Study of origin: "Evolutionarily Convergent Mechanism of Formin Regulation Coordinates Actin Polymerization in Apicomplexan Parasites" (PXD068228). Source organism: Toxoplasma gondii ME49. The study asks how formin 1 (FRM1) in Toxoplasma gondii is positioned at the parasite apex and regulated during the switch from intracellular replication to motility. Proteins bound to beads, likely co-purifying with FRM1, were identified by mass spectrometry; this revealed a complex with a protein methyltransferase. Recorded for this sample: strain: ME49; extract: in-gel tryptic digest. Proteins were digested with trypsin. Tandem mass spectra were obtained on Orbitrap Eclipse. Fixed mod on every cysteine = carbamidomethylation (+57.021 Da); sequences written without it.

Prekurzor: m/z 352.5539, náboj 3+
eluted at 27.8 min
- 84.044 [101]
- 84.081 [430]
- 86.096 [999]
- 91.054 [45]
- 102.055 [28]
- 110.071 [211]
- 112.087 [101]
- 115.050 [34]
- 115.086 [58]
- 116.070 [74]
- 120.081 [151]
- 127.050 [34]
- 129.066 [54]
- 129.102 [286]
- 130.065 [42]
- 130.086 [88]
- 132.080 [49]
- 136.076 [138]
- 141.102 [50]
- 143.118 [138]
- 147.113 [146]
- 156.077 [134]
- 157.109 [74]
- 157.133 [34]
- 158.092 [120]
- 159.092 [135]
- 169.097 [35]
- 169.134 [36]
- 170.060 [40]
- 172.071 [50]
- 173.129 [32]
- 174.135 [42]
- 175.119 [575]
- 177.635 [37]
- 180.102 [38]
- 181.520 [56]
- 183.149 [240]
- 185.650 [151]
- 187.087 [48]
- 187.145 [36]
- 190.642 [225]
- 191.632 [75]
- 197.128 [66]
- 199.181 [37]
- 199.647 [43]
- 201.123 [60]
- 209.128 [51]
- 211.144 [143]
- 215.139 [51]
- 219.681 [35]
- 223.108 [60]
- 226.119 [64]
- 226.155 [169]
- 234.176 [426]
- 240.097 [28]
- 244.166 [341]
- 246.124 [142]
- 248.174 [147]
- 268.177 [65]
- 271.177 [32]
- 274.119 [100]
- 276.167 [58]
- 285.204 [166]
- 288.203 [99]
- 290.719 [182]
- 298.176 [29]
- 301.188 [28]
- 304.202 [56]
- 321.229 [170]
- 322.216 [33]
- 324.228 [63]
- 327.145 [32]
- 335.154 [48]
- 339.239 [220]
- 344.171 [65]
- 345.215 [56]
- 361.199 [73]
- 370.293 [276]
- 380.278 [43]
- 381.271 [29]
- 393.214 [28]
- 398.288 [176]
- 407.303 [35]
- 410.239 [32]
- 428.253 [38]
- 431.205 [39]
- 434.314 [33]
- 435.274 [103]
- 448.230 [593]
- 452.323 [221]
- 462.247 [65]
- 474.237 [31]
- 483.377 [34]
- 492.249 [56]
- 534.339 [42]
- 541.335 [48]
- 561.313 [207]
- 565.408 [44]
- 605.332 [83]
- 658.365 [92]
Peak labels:
- y1+, 175.119
- y2+, 361.199
- y3+, 448.230
- y4+, 561.313
- y5+, 658.365
- b2+, 285.204
- b3+, 398.288
- b3++, 199.647
- b4++, 248.174
- y1-H2O+, 157.109
- y1-NH3+, 158.092
- y2-NH3+, 344.171
- y3-NH3+, 431.205
- b2-NH3+, 268.177
- b3-H2O+, 380.278
- b3-H2O++, 190.642
- a3+, 370.293
- internal-PIS, 298.176
- internal-LPI, 324.228
- internal-KLP, 339.239
- internal-KLPI, 452.323
- K-NH3 immonium, 84.081
- L/I immonium, 86.096
- R-NH3 immonium, 112.087
- W immonium, 159.092
Match: RKLPISWR (confidence 99%)
Chemical formula: C49H82N16O10; Intensity explained: 46%; Bonds covered: 6 of 7; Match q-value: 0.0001; Protein: Serine/threonine-protein kinase WNG1 (ROP35, A0A7J6K7Y0); Organism: Toxoplasma gondii